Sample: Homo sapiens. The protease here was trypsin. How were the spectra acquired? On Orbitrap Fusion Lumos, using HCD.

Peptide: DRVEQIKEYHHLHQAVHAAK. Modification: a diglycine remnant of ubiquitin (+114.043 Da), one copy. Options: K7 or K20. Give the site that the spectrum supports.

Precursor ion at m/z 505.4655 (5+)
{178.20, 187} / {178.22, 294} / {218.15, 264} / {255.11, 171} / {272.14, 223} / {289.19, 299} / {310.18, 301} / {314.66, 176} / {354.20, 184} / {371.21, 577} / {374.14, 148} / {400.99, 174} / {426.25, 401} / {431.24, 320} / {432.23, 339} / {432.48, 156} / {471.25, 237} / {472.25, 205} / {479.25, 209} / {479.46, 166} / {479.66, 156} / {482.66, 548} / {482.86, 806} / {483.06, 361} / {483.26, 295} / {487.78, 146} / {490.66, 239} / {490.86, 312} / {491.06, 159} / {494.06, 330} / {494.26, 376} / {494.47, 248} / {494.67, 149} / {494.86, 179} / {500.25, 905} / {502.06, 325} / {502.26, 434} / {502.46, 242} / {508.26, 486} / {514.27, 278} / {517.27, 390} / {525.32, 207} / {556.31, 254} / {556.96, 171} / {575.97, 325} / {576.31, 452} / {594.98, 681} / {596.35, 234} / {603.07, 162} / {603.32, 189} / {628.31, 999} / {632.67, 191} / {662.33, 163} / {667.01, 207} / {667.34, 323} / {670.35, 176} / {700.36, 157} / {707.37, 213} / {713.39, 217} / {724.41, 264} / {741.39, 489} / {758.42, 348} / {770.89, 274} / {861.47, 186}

The modification lies on K7, hence DRVEQIK[GG]EYHHLHQAVHAAK. Supporting ion data: y3+ at 289.19, y8++ at 431.24 and y13+++ at 514.27. Fit: K7, not K20.

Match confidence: 99%
Fragment ions: 218.15 is y2+; 255.11 is b2-NH3+; 272.14 is b2+; 289.19 is y3+; 314.66 is b5++; 354.20 is y7-NH3++; 371.21 is b3+; 426.25 is y4+; 431.24 is y8++; 471.25 is y12+++; 483.26 is b7-H2O++; 487.78 is y9++; 500.25 is b4+; 502.06 is p-NH3^5; 502.26 is p-NH3^5 M+1; 502.46 is p-NH3^5 M+2; 514.27 is y13+++; 525.32 is y5+; 556.31 is y10++; 594.98 is y14+++; 596.35 is y6+; 628.31 is b5+; 632.67 is y15+++; 667.01 is b15+++; 667.34 is b15+++ M+1; 713.39 is a6+; 724.41 is y7+; 741.39 is b6+; 770.89 is y13++; 861.47 is y8+